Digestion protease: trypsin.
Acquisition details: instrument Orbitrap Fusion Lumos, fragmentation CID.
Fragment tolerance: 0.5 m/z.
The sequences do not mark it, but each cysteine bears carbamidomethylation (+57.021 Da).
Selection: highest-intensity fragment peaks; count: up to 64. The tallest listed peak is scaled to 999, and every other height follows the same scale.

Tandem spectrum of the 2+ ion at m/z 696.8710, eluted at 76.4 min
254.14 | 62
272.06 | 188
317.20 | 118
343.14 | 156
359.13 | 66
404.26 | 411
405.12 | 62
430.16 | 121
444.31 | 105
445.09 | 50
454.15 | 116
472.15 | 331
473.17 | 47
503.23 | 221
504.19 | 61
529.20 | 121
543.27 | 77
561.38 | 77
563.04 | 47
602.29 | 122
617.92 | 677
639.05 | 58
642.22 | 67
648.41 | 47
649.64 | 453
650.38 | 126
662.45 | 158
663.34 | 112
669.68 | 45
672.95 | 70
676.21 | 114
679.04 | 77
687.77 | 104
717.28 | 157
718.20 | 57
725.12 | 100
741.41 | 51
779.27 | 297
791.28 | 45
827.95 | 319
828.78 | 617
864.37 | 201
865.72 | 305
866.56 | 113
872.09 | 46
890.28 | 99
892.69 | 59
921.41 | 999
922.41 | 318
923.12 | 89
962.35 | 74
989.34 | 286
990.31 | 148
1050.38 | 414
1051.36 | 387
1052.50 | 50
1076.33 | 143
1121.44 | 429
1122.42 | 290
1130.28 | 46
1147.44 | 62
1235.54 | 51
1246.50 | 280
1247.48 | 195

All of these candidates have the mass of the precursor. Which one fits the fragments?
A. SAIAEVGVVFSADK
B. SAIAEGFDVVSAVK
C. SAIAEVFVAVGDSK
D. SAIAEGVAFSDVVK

Option B. The matched b and y ions number 9 for A, 23 for B, 10 for C and 12 for D.

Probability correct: 99%
Peak assignments: 254.14 -> b3-H2O, 272.06 -> b3, 317.20 -> y3, 343.14 -> b4, 359.13 -> y7++, 404.26 -> y4, 405.12 -> y4 iso1, 454.15 -> b5-H2O, 472.15 -> b5, 473.17 -> b5 iso1, 503.23 -> y5, 504.19 -> y5 iso1, 529.20 -> b6, 561.38 -> y11++, 602.29 -> y6, 617.92 -> y12++, 676.21 -> b7, 687.77 -> p-H2O++, 717.28 -> y7, 718.20 -> y7 iso1, 791.28 -> b8, 864.37 -> y8, 890.28 -> b9, 921.41 -> y9, 922.41 -> y9 iso1, 989.34 -> b10, 990.31 -> b10 iso1, 1050.38 -> y10, 1076.33 -> b11, 1121.44 -> y11, 1122.42 -> y11 iso1, 1147.44 -> b12, 1246.50 -> b13, 1247.48 -> b13 iso1